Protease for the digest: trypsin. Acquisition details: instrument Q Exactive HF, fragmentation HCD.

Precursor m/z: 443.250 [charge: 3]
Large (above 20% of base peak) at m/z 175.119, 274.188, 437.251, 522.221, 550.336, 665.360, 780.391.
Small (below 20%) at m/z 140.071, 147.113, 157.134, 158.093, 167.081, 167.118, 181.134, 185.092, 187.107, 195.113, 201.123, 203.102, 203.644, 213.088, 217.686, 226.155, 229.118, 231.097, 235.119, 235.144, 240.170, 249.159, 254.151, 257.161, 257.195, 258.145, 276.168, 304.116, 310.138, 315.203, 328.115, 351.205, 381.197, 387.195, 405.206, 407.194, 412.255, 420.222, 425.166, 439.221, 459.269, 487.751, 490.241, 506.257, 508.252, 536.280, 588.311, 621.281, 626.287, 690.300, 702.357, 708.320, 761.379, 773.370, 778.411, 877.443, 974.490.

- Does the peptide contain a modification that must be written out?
  No, there is none to report.

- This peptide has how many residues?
  11 residues.

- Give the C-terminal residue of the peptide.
  Arginine, written R.

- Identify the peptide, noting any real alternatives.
  KKPPPDDIYVR
Assignment confidence: 0.99

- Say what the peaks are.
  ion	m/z
y1	175.119
y2	274.188
y3	437.251
y4	550.336
y5	665.360
y6	780.391
y7	877.443
y7++	439.221
y8	974.490
y8++	487.751
y9++	536.280
b2	257.195
b4++	226.155
b7	778.411
y1-NH3	158.093
y2-NH3	257.161
y3-NH3	420.222
b2-NH3	240.170
b7-NH3	761.379
b7-NH3++	381.197
internal PP-CO	167.118
internal PD-CO	185.092
internal PP	195.113
internal DI-CO	201.123
internal PD	213.088
internal DI	229.118
internal PPD	310.138
internal PDD	328.115
internal PPPD	407.194
internal PPDD	425.166
internal PPPDD	522.221

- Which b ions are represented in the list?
  b2, b4 and b7.